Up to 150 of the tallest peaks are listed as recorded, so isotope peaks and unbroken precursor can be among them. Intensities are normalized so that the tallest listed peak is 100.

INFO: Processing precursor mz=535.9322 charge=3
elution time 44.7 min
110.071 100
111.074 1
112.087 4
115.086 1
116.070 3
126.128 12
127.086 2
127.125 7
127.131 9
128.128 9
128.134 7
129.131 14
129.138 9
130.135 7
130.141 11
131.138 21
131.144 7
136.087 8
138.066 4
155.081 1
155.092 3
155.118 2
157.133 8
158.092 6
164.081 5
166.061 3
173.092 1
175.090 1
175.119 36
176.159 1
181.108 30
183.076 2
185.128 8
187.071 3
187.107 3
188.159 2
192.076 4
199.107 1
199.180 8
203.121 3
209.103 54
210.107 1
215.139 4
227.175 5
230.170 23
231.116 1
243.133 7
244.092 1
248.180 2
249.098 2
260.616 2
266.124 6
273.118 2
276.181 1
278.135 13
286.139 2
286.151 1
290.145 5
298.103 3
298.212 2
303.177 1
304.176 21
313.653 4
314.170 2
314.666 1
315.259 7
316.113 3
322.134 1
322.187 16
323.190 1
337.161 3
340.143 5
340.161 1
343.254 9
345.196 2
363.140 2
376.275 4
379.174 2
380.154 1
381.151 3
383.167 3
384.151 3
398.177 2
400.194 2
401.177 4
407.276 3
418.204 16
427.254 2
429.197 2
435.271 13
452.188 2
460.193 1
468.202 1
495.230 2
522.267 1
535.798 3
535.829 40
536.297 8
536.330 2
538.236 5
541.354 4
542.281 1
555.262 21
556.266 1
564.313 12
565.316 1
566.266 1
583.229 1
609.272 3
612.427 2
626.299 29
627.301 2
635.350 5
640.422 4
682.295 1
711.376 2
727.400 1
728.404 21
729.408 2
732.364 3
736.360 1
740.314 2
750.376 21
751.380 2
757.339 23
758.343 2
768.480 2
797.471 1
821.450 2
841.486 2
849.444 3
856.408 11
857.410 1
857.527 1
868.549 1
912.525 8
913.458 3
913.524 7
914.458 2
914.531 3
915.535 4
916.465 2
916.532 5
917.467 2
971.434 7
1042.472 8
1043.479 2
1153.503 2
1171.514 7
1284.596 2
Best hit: HALLEADVMAHQDR
Confidence: very high
Modifications: none
Matched intensity: 73%
Backbone bonds with an ion: 12 of 13
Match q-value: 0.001
Protein match: Spectrin alpha chain (alpha-Spec, P13395)
Residues: 723-736
Organism: Drosophila melanogaster
Assignments:
imm. H 110.071
imm. H iso1 111.074
imm. R-NH3 112.087
tag reporter 126.128
tag reporter 127.125
tag reporter 127.131
tag reporter 128.128
tag reporter 128.134
tag reporter 129.131
tag reporter 129.138
tag reporter 130.135
tag reporter 130.141
tag reporter 131.138
tag reporter 131.144
internal AL-CO 157.133
y1-NH3 158.092
y1 175.119
a2 181.108
internal AL 185.128
internal AD 187.071
internal LL-CO 199.180
internal VM-CO 203.121
b2 209.103
b2 iso1 210.107
internal LE-CO 215.139
internal LL 227.175
internal VM 231.116
internal LE 243.133
internal QD 244.092
internal HQ 266.124
y2-NH3 273.118
y4^2 278.135
internal ADV 286.139
y2 290.145
internal EAD-H2O 298.103
internal ALL 298.212
b3-H2O 304.176
y5^2 313.653
internal LEA 314.170
internal EAD 316.113
b3 322.187
b3 iso1 323.190
internal AHQ 337.161
internal MAH 340.143
y6^2 379.174
internal HQD 381.151
y3-H2O 400.194
y3-NH3 401.177
a4 407.276
y3 418.204
internal ALLE 427.254
internal LEAD 429.197
b4 435.271
internal AHQD 452.188
internal MAHQ 468.202
y4-NH3 538.236
y4 555.262
y4 iso1 556.266
b5 564.313
b5 iso1 565.316
y5-NH3 609.272
y5 626.299
y5 iso1 627.301
b6 635.350
b7-H2O 732.364
y6-NH3 740.314
b7 750.376
b7 iso1 751.380
y6 757.339
y6 iso1 758.343
a8 821.450
b8 849.444
y7 856.408
y7 iso1 857.410
y8 971.434
y9 1042.472
y9 iso1 1043.479
y10-H2O 1153.503
y10 1171.514
y11 1284.596

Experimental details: Organism: Drosophila melanogaster. Enzymatic digestion was performed using trypsin. Instrument: Orbitrap Fusion, HCD.